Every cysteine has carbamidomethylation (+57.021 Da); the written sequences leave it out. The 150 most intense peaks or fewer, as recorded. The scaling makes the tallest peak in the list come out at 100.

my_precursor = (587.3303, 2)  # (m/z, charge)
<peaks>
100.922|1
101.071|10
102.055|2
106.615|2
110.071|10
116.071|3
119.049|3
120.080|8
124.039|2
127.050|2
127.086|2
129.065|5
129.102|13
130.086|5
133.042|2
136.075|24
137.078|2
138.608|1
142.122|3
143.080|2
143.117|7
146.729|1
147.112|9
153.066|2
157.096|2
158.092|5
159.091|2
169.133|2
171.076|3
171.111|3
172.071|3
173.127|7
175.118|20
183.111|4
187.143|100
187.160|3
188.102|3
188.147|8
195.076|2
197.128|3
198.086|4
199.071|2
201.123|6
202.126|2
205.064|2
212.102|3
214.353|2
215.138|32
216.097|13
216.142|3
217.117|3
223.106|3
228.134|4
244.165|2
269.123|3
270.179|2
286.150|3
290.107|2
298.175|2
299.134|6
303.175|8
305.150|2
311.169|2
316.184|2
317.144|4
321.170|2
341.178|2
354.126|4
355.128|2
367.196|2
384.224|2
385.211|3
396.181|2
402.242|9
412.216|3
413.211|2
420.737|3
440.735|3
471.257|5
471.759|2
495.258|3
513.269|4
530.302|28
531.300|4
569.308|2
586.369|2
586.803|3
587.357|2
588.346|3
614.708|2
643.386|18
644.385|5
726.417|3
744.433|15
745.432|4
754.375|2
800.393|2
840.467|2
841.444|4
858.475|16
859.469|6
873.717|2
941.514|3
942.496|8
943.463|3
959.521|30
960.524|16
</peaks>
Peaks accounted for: 175.12 y1 +R, 303.18 y2 +Q, 402.24 y3 +V, 530.30 y4 +Q, 643.39 y5 +I, 744.43 y6 +T, 858.48 y7 +N, 959.52 y8 +T, 215.14 b2 +TL, 316.18 b3 +T, 158.09 y1-NH3, 286.15 y2-NH3, 726.42 y6-H2O, 840.47 y7-H2O, 841.44 y7-NH3, 420.74 y7-H2O²⁺, 941.51 y8-H2O, 942.50 y8-NH3, 471.26 y8-H2O²⁺, 197.13 b2-H2O, 298.18 b3-H2O, 412.22 b4-H2O, 513.27 b5-H2O, 187.14 a2, 188.10 internal-TN-CO, 198.09 internal-TN-H2O, 216.10 internal-TN, 228.13 internal-QV, 299.13 internal-TNT-H2O, 317.14 internal-TNT, 101.07 imm(Q), 188.15 a2 isotope, 216.14 b2 isotope, 471.76 y8-H2O²⁺ isotope, 531.30 y4 isotope, 644.39 y5 isotope, 745.43 y6 isotope, 960.52 y8 isotope
Candidate: TLTNTIQVQR, 99%
Modifications: none
Elemental formula: C49H88N16O17
Calculated mass: 1172.6513 Da
Precursor error: -4.5 ppm
Bond coverage: 8 of 9
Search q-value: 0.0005
Precursor neutral mass: 1172.646 Da

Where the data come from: Enzymatic digestion was performed using trypsin. Spectra were acquired by HCD fragmentation; the instrument was Q Exactive.